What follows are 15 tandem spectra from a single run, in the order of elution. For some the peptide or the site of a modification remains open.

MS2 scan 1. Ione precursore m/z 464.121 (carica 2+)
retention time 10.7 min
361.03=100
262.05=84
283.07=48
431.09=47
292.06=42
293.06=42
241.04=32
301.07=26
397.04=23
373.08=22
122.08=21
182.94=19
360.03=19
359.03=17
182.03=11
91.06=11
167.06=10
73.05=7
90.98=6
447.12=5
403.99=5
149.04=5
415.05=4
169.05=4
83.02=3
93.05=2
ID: not identified
Measured neutral mass: 926.227 Da

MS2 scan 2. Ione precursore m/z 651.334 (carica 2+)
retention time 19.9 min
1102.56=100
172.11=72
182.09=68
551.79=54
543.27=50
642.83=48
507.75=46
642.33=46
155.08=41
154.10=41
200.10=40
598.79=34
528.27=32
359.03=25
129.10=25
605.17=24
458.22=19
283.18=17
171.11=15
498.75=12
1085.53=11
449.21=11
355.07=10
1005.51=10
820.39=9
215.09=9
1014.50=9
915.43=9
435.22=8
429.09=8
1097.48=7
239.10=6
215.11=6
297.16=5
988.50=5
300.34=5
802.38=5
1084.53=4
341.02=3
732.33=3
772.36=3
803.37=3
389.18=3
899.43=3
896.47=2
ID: unknown
Measured neutral mass: 1300.653 Da

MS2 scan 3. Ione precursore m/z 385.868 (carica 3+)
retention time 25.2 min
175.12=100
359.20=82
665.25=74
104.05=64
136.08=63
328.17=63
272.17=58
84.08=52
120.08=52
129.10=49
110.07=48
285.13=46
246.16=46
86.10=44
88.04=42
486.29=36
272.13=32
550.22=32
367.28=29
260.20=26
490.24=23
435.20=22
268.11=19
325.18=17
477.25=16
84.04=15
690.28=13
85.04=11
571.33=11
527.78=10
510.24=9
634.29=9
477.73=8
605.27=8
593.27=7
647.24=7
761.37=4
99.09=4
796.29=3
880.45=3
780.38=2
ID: unknown
Measured neutral mass: 1154.582 Da
Seems to contain ions of: RDYDDMSPR, charge 3, m/z 385.50; its peaks: 175.12 = y1, 272.13 = b2, 272.17 = y2, 359.20 = y3, 435.20 = b3, 490.24 = y4, 550.22 = b4, 605.27 = y5, 665.25 = b5

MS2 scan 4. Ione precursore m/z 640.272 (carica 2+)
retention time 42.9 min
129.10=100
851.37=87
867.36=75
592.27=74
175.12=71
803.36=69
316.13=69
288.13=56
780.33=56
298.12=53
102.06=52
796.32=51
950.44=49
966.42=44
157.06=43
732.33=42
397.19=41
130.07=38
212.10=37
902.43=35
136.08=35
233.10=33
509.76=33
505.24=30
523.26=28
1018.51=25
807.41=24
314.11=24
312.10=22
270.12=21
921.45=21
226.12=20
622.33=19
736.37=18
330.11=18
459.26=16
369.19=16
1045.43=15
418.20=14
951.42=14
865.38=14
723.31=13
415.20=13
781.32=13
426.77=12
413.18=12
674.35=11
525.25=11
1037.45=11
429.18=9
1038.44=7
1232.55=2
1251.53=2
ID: no peptide assigned
Measured neutral mass: 1278.529 Da
Seems to contain ions of: EMPNANVSNFR, charge 2, m/z 639.80; its peaks: 175.12 = y1, 523.26 = y4, 622.33 = y5, 736.37 = y6, 807.41 = y7, 921.45 = y8, 1018.51 = y9

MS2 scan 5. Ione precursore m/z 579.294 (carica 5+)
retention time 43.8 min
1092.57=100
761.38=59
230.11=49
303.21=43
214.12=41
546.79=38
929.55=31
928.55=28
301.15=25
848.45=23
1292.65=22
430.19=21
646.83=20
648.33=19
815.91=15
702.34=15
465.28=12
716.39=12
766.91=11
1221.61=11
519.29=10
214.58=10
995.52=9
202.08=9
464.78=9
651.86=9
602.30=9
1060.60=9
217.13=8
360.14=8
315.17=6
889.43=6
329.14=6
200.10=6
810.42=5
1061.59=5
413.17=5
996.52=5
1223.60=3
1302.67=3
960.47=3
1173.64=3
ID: unknown
Measured neutral mass: 2891.434 Da
Seems to contain ions of: NVTQAEPFSLETDKR, charge 3, m/z 578.96; its peaks: 214.12 = b2, 303.21 = y2, 315.17 = b3, 519.29 = y4, 648.33 = y5, 848.45 = y7, 1092.57 = y9, 1221.61 = y10, 1292.65 = y11

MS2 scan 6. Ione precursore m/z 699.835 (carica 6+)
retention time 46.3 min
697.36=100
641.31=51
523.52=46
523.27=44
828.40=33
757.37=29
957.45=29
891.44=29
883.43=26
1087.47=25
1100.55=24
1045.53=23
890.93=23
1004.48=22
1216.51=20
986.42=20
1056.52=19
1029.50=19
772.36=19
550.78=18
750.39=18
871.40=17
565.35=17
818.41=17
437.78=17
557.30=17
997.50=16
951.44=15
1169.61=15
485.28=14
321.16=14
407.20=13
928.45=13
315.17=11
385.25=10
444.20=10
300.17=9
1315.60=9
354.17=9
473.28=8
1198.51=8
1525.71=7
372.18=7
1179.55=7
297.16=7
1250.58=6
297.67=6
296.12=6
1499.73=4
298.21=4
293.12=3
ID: none found
Measured neutral mass: 4192.966 Da

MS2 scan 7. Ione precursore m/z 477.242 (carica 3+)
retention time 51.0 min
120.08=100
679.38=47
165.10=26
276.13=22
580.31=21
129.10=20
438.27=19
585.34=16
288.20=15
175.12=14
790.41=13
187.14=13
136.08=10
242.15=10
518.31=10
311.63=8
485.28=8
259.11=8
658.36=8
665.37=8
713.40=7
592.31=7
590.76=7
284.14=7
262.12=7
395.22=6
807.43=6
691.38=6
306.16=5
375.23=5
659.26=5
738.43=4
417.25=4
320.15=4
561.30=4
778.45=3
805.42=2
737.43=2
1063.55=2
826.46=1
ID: TAGHYELPWVEK
Assignment confidence: 0.75
Measured neutral mass: 1428.704 Da
Interpreted peaks: 375.23 = y3, 561.30 = y4, 658.36 = y5, 1063.55 = y8, 129.10 = y1-H2O, 136.08 = Y immonium
Probably co-isolated: FQVYELR, charge 2, m/z 477.76; its peaks: 175.12 = y1, 276.13 = b2, 288.20 = y2, 417.25 = y3, 580.31 = y4, 679.38 = y5, 807.43 = y6

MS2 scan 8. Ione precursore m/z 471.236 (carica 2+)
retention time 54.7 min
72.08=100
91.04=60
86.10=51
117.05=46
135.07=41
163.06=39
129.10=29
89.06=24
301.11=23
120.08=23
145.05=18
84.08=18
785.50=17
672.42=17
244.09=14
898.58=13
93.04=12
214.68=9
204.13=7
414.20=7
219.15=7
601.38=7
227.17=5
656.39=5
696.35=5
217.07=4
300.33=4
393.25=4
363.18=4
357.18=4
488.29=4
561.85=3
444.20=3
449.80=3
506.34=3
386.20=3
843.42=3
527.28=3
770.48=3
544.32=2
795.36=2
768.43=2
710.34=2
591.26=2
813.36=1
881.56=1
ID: (+42.01)-MNRFFGK
Assignment confidence: 0.55
Measured neutral mass: 940.457 Da
Interpreted peaks: 204.13 = y2, 444.20 = b3, 591.26 = b4, 795.36 = b6, 129.10 = y1-H2O, 84.08 = K-NH3 immonium, 120.08 = F immonium
Probably co-isolated: VGDQILLAIRGQK, charge 3, m/z 470.95; its peaks: 488.29 = y4, 601.38 = y5, 672.42 = y6, 785.50 = y7, 898.58 = y8

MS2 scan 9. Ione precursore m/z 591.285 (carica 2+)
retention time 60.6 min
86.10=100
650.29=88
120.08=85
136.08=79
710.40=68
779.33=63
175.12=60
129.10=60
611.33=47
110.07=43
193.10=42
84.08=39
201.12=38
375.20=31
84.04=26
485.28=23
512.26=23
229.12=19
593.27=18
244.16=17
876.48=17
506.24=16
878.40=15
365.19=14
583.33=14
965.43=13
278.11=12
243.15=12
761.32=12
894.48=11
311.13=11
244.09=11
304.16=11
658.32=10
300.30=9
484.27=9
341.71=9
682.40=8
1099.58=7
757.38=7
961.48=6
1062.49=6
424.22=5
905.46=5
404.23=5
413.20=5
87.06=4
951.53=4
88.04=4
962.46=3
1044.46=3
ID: no peptide assigned
Measured neutral mass: 1180.555 Da
Seems to contain ions of: GGLHFVVPSVEGSMAER, charge 3, m/z 591.30; its peaks: 175.12 = y1, 304.16 = y2, 365.19 = b4, 375.20 = y3, 506.24 = y4, 512.26 = b5, 593.27 = y5, 611.33 = b6, 650.29 = y6, 710.40 = b7, 779.33 = y7, 878.40 = y8, 894.48 = b9, 965.43 = y9, 1062.49 = y10

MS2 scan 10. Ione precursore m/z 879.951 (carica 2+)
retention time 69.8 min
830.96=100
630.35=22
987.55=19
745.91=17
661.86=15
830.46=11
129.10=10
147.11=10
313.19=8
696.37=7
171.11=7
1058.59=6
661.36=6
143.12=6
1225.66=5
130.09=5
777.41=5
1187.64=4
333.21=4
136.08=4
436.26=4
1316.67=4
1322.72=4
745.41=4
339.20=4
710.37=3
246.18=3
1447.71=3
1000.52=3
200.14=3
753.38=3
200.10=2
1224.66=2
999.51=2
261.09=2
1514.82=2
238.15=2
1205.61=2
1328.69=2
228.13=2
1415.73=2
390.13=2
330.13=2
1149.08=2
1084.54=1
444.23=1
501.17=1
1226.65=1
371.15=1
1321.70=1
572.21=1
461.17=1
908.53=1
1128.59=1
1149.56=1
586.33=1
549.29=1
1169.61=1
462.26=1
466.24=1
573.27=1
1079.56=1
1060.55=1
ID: GLYDPVSSEVIHESVK
Assignment confidence: 0.65
Measured neutral mass: 1757.887 Da
Interpreted peaks: 147.11 = y1, 246.18 = y2, 333.21 = y3, 462.26 = y4, 171.11 = b2, 129.10 = y1-H2O, 130.09 = y1-NH3, 143.12 = a2, 136.08 = Y immonium

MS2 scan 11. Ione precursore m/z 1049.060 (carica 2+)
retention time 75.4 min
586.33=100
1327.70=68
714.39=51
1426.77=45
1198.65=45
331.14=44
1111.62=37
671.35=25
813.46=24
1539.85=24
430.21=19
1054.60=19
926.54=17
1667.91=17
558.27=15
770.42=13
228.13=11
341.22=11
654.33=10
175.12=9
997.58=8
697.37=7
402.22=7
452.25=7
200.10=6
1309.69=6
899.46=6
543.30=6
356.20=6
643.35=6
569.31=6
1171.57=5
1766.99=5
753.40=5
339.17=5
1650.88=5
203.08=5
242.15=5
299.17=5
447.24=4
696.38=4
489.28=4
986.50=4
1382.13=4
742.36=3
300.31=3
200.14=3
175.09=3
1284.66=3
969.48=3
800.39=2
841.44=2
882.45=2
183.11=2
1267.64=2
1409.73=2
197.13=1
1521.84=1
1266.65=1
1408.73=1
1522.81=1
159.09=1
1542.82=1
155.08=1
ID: not identified
Measured neutral mass: 2096.105 Da

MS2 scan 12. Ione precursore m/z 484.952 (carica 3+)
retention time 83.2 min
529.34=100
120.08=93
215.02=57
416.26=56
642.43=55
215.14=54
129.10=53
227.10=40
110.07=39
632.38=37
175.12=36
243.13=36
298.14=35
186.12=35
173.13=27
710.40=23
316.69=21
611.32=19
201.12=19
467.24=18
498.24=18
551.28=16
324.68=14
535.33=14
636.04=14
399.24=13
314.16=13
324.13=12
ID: LEPEAASLLLQLR
Assignment confidence: 0.90
Formula: C65H113N17O20
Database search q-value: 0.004
Source protein: 3'-5' RNA helicase YTHDC2 (Ythdc2, B2RR83)
Measured neutral mass: 1451.834 Da
Interpreted peaks: 175.12 = y1, 416.26 = y3, 529.34 = y4, 642.43 = y5, 243.13 = b2, 399.24 = y3-NH3, 215.14 = a2, 298.14 = int. PEA

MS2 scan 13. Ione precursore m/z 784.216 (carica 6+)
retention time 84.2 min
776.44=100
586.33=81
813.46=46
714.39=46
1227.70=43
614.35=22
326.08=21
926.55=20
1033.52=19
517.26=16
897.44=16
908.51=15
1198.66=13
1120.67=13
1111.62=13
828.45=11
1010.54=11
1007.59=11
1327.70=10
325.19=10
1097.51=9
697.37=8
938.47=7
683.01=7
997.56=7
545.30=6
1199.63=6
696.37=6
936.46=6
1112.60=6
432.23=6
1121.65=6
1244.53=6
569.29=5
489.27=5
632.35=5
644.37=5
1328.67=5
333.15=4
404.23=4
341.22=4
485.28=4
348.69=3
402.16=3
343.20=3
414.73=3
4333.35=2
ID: unassigned
Measured neutral mass: 4699.252 Da

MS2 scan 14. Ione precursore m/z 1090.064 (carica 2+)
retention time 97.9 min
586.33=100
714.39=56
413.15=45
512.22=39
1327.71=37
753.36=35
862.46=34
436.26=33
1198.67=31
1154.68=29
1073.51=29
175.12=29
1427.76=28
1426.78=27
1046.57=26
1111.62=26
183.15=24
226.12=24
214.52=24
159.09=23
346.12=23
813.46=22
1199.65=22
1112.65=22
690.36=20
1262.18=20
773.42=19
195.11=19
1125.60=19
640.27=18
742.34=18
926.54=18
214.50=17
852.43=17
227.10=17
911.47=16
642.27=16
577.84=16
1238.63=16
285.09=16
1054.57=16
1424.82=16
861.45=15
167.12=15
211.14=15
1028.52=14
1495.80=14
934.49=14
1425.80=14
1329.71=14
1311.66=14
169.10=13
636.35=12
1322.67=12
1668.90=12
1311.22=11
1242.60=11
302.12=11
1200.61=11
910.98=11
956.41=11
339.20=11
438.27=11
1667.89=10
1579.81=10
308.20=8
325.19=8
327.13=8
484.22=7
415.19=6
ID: no reliable match
Measured neutral mass: 2178.113 Da

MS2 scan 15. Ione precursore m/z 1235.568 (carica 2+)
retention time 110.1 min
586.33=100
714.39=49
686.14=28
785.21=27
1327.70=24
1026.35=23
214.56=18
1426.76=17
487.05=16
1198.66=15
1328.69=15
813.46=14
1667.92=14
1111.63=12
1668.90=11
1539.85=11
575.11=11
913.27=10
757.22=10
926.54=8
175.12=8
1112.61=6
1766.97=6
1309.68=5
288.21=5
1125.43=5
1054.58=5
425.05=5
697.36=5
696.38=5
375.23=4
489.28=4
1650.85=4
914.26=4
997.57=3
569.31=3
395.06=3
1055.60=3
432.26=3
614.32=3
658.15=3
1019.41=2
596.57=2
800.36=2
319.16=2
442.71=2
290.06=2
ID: (-17.03)-QQQMMEAAGLEAAAGCSAGLHSGLR
Assignment confidence: 0.60
Measured neutral mass: 2469.121 Da
Interpreted peaks: 175.12 = y1, 288.21 = y2, 432.26 = y4, 569.31 = y5

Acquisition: Sample source (organism): Mus musculus. enzyme=trypsin. The instrument in this experiment was Q Exactive HF-X; ions were fragmented by HCD.